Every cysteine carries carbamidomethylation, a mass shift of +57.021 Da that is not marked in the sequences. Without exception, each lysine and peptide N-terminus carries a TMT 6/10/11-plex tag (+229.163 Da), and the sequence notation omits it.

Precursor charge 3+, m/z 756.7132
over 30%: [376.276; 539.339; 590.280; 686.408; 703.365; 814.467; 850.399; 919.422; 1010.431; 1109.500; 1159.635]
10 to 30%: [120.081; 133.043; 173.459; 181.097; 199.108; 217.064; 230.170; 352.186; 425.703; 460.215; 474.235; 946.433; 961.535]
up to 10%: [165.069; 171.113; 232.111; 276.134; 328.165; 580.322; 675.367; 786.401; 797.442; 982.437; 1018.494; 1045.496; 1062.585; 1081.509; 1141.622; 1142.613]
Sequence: ECAIM[+15.9949]CVPTFQFYK
ID confidence: confident
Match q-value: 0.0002 | Protein's organism: Homo sapiens
Fragment ions:
- y1, 376.28
- y2, 539.34
- y3, 686.41
- y4, 814.47
- y5, 961.54
- y6, 1062.59
- y7, 1159.64
- y7 2+, 580.32
- b3, 590.28
- b4, 703.37
- b5, 850.40
- b6, 1010.43
- b7, 1109.50
- y4-NH3, 797.44
- y7-H2O, 1141.62
- y7-NH3, 1142.61
- b5-CH4SO, 786.40
- b6-CH4SO, 946.43
- b7-CH4SO, 1045.50
- a4, 675.37
- a6, 982.44
- a7, 1081.51
- internal PT-CO, 171.11
- internal PT-H2O, 181.10
- internal PT, 199.11
- internal FQ, 276.13
- internal PTFQ, 474.24
- imm F, 120.08
- imm C(cam), 133.04
- tag ion, 230.17

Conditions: Taxonomy: Homo sapiens. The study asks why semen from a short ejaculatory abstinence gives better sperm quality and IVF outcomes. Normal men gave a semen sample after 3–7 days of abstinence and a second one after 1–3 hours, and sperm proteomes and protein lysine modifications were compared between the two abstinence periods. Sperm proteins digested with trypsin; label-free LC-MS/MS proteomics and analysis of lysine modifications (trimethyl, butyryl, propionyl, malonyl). Experimental condition: material: sperm from semen; clinical group: normal. Digestion of the proteins employed trypsin. The fragmentation method was HCD, and the measurements were made on Orbitrap Fusion.